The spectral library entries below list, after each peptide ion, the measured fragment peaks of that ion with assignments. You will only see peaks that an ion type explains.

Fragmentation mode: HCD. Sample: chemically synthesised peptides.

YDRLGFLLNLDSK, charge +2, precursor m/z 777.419
  (129.102 27) y1-H2O
  (130.086 11) y1-NH3
  (136.076 9) Y immonium
  (147.113 23) y1
  (200.139 3) int(LN-CO)
  (216.134 16) y2-H2O
  (228.134 12) int(LN)
  (229.117 3) int(LD)
  (234.145 100) y2
  (331.161 7) y3-H2O
  (341.219 3) int(LLN)
  (343.162 6) int(NLD)
  (349.172 34) y3
  (418.172 5) b3-NH3
  (433.232 3) b7 2+
  (435.198 11) b3
  (444.245 5) y4-H2O
  (462.256 17) y4
  (489.774 3) b8 2+
  (546.798 6) b9 2+
  (548.284 4) b4
  (558.289 2) y5-H2O
  (559.274 4) y5-NH3
  (576.298 20) y5
  (603.336 4) b10 2+
  (605.305 4) b5
  (638.374 21) y11 2+
  (689.384 12) y6
  (724.381 7) a6
  (735.343 2) b6-NH3
  (752.372 18) b6
  (768.414 21) p-H2O 2+
  (768.913 24) p-NH3 2+
  (802.465 5) y7
  (837.463 13) a7
  (848.432 3) b7-NH3
  (865.457 37) b7
  (950.544 17) a8
  (978.542 38) b8
  (1006.556 8) y9
  (1064.591 6) a9
  (1092.583 43) b9
  (1119.639 3) y10
  (1177.672 22) a10
  (1205.666 14) b10
  (1303.667 4) b11-NH3
  (1320.696 81) b11
  (1379.732 3) a12
  (1407.726 10) b12
Reliability: confident

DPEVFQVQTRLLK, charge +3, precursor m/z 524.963
  (120.081 100) F immonium
  (129.102 34) y1-H2O
  (130.086 31) y1-NH3
  (147.113 44) y1
  (185.092 87) a2
  (195.076 18) b2-H2O
  (199.108 23) int(PE-CO)
  (200.139 9) int(QV-CO)
  (201.123 32) int(EV-CO)
  (211.107 8) int(EV-H2O)
  (213.087 49) b2
  (219.149 22) int(VF-CO)
  (227.103 32) int(PE)
  (228.134 8) int(QV)
  (229.118 17) int(EV)
  (247.144 11) int(VF)
  (260.197 13) y2
  (276.134 56) int(FQ)
  (324.119 15) b3-H2O
  (326.171 18) int(PEV)
  (342.130 75) b3
  (375.203 18) int(VFQ)
  (429.280 9) y7 2+
  (441.196 15) b4
  (484.307 19) y8-H2O 2+
  (484.800 33) y8-NH3 2+
  (493.314 17) y8 2+
  (529.385 9) y4
  (566.846 41) y9 2+
  (616.380 17) y10 2+
  (630.429 44) y5
  (671.899 8) y11-H2O 2+
  (672.399 9) y11-H2O 2+ 13C
  (680.901 17) y11 2+
  (740.479 12) y6-H2O
  (741.465 20) y6-NH3
  (758.488 91) y6
  (840.527 9) y7-NH3
  (857.556 94) y7
  (968.589 16) y8-NH3
  (985.616 32) y8
  (1132.686 17) y9
Reliability: confident